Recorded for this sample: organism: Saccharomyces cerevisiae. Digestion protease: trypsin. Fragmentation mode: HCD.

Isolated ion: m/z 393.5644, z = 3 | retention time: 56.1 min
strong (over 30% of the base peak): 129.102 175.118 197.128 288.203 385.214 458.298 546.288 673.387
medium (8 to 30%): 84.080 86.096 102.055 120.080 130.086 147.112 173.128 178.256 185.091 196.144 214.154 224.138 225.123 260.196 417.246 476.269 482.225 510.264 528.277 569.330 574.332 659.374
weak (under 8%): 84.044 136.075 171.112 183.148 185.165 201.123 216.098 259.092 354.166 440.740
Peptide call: KVATEKDFLK (0.90)
Modified residues: none; Precursor mass error: +0.6 ppm; Share of listed intensity explained: 23%; Measured neutral mass: 1177.671 Da; Order taken from the database: K1-V2, T4-F8
Assignments: y1-H2O 129.102; immonium L/I 86.096; y1 147.112; immonium K-NH3 84.080; y1-NH3 130.086; immonium F 120.080; y2 260.196; immonium E 102.055; y8²⁺ 476.269; y7²⁺ 440.740; immonium E-H2O 84.044